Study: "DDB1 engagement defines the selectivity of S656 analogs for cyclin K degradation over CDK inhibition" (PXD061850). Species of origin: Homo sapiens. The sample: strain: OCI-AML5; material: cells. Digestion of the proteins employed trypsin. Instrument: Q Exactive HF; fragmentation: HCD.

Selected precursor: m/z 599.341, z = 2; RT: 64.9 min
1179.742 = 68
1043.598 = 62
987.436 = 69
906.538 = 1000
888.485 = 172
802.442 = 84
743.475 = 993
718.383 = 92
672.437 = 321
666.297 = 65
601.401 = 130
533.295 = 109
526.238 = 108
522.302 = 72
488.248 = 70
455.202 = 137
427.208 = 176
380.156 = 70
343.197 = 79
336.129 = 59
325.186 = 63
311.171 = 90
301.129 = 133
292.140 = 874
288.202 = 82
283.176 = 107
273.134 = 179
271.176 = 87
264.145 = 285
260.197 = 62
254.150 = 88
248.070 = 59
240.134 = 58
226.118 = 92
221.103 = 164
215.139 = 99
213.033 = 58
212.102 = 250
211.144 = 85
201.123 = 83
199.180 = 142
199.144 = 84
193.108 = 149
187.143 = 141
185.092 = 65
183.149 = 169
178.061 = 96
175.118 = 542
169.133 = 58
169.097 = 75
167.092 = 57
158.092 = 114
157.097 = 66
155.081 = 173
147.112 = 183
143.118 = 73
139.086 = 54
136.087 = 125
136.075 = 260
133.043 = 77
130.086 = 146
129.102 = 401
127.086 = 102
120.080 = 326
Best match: (+26)-AGHYAASIIIR 0.90
Mods: an acetaldehyde adduct on the N-terminus
Monoisotopic mass: 1196.6666 Da
Share of listed intensity explained: 57%
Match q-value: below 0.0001
Protein: Adenosine kinase (ADK, P55263)
Protein's organism: Homo sapiens
Measured neutral mass: 1196.667 Da
Residues the ladder does not order: A1-G2, S7-I9
Ion assignments:
1179.742 = 68 ?
1043.598 = 62 y9
987.436 = 69 ?
906.538 = 1000 y8
888.485 = 172 ?
802.442 = 84 ?
743.475 = 993 y7
718.383 = 92 ?
672.437 = 321 y6
666.297 = 65 b7-H2O
601.401 = 130 y5
533.295 = 109 ?
526.238 = 108 b5
522.302 = 72 y9(2+)
488.248 = 70 ?
455.202 = 137 b4
427.208 = 176 a4
380.156 = 70 ?
343.197 = 79 internal-AASI
336.129 = 59 ?
325.186 = 63 ?
311.171 = 90 ?
301.129 = 133 internal-HY
292.140 = 874 b3
288.202 = 82 y2
283.176 = 107 ?
273.134 = 179 internal-HY-CO
271.176 = 87 y2-NH3
264.145 = 285 a3
260.197 = 62 ?
254.150 = 88 ?
248.070 = 59 ?
240.134 = 58 ?
226.118 = 92 ?
221.103 = 164 ?
215.139 = 99 ?
213.033 = 58 ?
212.102 = 250 ?
211.144 = 85 ?
201.123 = 83 internal-SI
199.180 = 142 ?
199.144 = 84 ?
193.108 = 149 ?
187.143 = 141 ?
185.092 = 65 ?
183.149 = 169 ?
178.061 = 96 ?
175.118 = 542 y1
169.133 = 58 ?
169.097 = 75 ?
167.092 = 57 ?
158.092 = 114 y1-NH3
157.097 = 66 ?
155.081 = 173 b2
147.112 = 183 ?
143.118 = 73 ?
139.086 = 54 ?
136.087 = 125 ?
136.075 = 260 Imm-Y
133.043 = 77 ?
130.086 = 146 ?
129.102 = 401 ?
127.086 = 102 a2
120.080 = 326 ?